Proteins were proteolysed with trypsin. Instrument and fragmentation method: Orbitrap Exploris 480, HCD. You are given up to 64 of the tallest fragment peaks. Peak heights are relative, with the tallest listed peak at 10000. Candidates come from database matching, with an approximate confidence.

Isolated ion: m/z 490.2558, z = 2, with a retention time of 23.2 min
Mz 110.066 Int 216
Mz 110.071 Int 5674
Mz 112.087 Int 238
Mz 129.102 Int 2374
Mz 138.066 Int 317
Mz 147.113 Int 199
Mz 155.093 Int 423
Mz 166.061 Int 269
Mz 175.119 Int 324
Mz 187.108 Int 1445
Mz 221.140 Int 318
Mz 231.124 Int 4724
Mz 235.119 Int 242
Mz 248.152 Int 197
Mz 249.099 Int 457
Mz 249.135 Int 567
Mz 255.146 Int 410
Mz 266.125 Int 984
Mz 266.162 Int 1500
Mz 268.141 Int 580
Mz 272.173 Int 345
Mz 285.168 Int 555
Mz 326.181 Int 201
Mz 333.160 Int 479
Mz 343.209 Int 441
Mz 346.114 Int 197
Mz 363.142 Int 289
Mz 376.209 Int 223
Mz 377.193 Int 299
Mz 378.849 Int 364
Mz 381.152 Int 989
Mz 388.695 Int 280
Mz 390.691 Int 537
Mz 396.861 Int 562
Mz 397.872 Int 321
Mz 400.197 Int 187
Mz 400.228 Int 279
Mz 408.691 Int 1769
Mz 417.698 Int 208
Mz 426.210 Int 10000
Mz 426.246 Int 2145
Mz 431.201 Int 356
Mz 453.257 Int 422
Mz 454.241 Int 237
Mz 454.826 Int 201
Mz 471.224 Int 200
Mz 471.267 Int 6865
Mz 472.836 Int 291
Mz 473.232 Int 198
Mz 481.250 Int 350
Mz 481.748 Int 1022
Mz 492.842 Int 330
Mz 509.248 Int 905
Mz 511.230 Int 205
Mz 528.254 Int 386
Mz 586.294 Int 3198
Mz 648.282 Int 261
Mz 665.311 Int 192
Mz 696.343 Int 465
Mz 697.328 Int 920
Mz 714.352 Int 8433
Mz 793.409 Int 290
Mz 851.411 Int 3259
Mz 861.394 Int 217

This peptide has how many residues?
8 residues in total.

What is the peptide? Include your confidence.
KHQDQRPA
Probability: 0.99

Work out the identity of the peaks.
187.108 (y(2)), 343.209 (y(3)), 471.267 (y(4)), 586.294 (y(5)), 714.352 (y(6)), 851.411 (y(7)), 426.210 (y(7) 2+), 266.162 (b(2)), 509.248 (b(4)), 793.409 (b(6)), 326.181 (y(3)-NH3), 453.257 (y(4)-H2O), 454.241 (y(4)-NH3), 696.343 (y(6)-H2O), 697.328 (y(6)-NH3), 417.698 (y(7)-NH3 2+), 248.152 (b(2)-H2O), 249.135 (b(2)-NH3), 376.209 (b(3)-H2O), 377.193 (b(3)-NH3), 388.695 (b(6)-NH3 2+), 481.250 (p-H2O 2+), 481.748 (p-NH3 2+), 266.125 (int(HQ)), 285.168 (int(QR)), 381.152 (int(HQD)), 400.197 (int(DQR)), 528.254 (int(QDQR)), 110.071 (imm. H), 112.087 (imm. R-NH3)

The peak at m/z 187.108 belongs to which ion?
The m/z 187.108 peak is y(2), meaning the last 2 residues (PA), charge 1+.

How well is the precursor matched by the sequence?
Calculated m/z: 490.2570; error: -2.5 ppm.

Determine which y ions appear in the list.
y2, y3, y4, y5, y6 and y7.

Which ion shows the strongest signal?
That's y(7) 2+ at m/z 426.210, in other words the last 7 residues (HQDQRPA), charge 2+.